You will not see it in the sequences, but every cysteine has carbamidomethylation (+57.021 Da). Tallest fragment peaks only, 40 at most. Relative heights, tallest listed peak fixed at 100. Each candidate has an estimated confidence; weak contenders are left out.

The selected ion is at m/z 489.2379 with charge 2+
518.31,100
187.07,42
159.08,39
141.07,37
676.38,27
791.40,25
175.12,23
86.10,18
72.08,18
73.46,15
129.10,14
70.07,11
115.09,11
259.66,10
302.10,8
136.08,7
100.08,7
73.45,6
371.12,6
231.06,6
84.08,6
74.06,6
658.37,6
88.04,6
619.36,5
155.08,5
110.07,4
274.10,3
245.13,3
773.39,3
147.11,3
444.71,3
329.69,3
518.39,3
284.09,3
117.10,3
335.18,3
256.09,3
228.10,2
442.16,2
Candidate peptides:
  ADDGTPFVR - 99%
Modifications: none
Precursor mass error: -0.2 ppm
Intensity explained: 70%
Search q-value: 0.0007
From protein: Fructose-bisphosphate aldolase (NEMVEDRAFT_v1g244812, A7SF13)
Organism: Nematostella vectensis
Neutral mass: 976.461 Da
Annotated peaks: 70.07 imm(P), 72.08 imm(V), 74.06 imm(T), 88.04 imm(D), 159.08 a2, 175.12 y1, 187.07 b2, 231.06 int DD, 245.13 int PF, 259.66 y4++, 274.10 a3, 284.09 b3-H2O, 302.10 b3, 329.69 y6-H2O++, 442.16 b5-H2O, 444.71 y8-H2O++, 518.31 y4, 619.36 y5, 658.37 y6-H2O, 676.38 y6, 773.39 y7-H2O, 791.40 y7

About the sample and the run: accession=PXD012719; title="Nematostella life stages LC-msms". This sample is of Nematostella vectensis origin. Digested with trypsin. Acquired on Q Exactive. Fragments with a clear isotope pattern were recalculated as singly charged ions.